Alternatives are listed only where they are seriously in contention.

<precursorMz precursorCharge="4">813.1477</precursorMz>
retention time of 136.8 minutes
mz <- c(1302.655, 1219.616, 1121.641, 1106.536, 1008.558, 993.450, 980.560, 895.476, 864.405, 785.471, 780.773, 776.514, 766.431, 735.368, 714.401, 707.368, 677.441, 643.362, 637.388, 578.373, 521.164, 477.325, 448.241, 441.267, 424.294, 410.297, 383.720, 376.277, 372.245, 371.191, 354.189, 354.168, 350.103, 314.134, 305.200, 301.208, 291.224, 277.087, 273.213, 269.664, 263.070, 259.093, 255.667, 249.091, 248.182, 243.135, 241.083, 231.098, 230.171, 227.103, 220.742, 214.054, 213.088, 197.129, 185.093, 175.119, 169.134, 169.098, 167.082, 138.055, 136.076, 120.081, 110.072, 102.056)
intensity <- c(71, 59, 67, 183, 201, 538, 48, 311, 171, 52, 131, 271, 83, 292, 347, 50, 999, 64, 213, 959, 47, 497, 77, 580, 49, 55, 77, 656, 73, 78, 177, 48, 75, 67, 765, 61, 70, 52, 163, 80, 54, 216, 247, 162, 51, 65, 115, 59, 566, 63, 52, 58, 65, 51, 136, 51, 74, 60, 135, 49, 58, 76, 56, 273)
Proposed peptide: (+229.16)-AAS(+79.97)PVEELLTM(+15.99)EDEGNSDM(+15.99)LVVTTK(+229.16), secure
PTMs: a TMT 6/10/11-plex tag on the N-terminus, phosphorylation on S3, oxidation on M11, oxidation on M19 and a TMT 6/10/11-plex tag on K25
Calculated mass: 3248.5487 Da
Mass error: +4.0 ppm
Bonds covered: 12 of 24
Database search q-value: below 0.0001
Protein's organism: Mus musculus
Peak assignments: 102.056 is immonium E; 169.134 is int(PV-CO); 197.129 is int(PV); 230.171 is whole tag; 231.098 is int(EE-CO); 241.083 is int(EE-H2O); 243.135 is int(EL); 249.091 is int(TM(+15.99)); 259.093 is int(EE); 263.070 is int(DM(+15.99)); 273.213 is a1; 277.087 is int(M(+15.99)E); 301.208 is b1; 350.103 is int(SDM(+15.99)); 372.245 is b2; 376.277 is y1; 441.267 is b3-H3PO4; 477.325 is y2; 578.373 is y3; 637.388 is b5-H3PO4; 677.441 is y4; 707.368 is a5; 735.368 is b5; 766.431 is b6-H3PO4; 776.514 is y5; 864.405 is b6; 895.476 is b7-H3PO4; 993.450 is b7; 1008.558 is b8-H3PO4; 1106.536 is b8; 1121.641 is b9-H3PO4; 1219.616 is b9; 1302.655 is b10-H2O

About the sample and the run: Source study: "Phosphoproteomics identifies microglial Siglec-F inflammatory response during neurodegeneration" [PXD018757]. The material is from Mus musculus. Sample details: method: TMT labelled, phosphopeptide enrichment, LC-MS/MS. Proteolysis was carried out with trypsin. Tandem mass spectra were obtained by HCD.